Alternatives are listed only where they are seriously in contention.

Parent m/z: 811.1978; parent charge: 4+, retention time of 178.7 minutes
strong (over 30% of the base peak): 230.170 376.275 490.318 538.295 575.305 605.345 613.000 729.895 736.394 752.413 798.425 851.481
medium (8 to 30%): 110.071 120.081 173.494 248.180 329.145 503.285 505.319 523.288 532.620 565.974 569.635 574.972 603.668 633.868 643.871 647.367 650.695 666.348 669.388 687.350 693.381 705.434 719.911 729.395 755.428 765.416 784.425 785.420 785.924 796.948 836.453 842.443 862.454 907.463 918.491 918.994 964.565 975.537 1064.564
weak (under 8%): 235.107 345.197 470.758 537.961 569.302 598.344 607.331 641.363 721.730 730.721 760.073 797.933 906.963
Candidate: (tmt)-N(deam)NIDK(tmt)LEGDHQLIQEALVFDNK(tmt), probability 0.95
PTMs: a TMT 6/10/11-plex tag on the N-terminus, deamidation on N1, a TMT 6/10/11-plex tag on K5 and a TMT 6/10/11-plex tag on K22; Elemental formula: C135[13C]12H236N33[15N]3O45; Mass error: +0.7 ppm; Backbone bonds with an ion: 16 of 21; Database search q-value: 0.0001; Source protein: Actinin alpha 2 (ACTN2, A0A8D1QD64); Precursor neutral mass: 3240.762 Da
Fragment matches: 110.07 H immonium; 120.08 F immonium; 230.17 cleaved tag; 329.15 internal-QEA; 345.20 b1; 376.28 y1; 490.32 y2; 532.62 b10+++; 575.31 b11+++; 605.35 y3; 613.00 b12+++; 643.87 b7++; 650.70 b13+++; 687.35 b4; 693.38 b14+++; 729.90 b9++; 736.39 b15+++; 752.41 y4; 760.07 b16+++; 798.43 b10++; 851.48 y5; 862.45 b11++; 918.99 b12++; 964.57 y6; 975.54 b13++

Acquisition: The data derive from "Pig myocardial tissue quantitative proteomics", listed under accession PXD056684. Sampled organism(s): Sus scrofa domesticus. Conditions of this sample: strain: Large White; material: myocardial tissue. Digestion protease: trypsin. Spectra were acquired by HCD fragmentation; the instrument was Orbitrap Fusion.